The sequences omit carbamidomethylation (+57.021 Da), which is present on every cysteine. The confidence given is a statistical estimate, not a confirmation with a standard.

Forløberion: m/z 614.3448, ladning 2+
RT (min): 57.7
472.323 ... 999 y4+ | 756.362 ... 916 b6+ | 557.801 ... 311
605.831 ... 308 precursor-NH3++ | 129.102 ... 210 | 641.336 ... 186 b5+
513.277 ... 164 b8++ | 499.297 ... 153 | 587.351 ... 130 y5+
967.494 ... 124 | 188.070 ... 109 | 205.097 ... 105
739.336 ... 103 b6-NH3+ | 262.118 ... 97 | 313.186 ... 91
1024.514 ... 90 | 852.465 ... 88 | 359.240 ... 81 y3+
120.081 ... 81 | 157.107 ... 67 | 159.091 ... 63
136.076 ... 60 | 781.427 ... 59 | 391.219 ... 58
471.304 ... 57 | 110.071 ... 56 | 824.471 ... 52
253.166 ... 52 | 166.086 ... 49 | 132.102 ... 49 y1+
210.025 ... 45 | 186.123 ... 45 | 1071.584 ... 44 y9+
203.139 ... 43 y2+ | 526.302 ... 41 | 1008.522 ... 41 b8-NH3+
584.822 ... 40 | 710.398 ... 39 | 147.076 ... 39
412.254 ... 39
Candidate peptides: {"RQQLDDLRAL": "almost certain, 99%"}
Monoisotopic mass: 1226.6731 Da
Explained intensity: 57%
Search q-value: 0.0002
Source protein: Protein RUFY3 (RUFY3, Q7L099)
Organism: Homo sapiens
Order not shown by the fragments: Q2-D5

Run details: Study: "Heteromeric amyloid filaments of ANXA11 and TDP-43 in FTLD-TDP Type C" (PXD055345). The specimen is from Homo sapiens. Sample conditions: material: prefrontal cortex, sarkosyl-insoluble filament extract; clinical group: FTLD-TDP type C; extract: sarkosyl-insoluble, chymotrypsin digest; fraction: 2. Peptides were produced with chymotrypsin as the protease. Setup: Q Exactive Plus, HCD.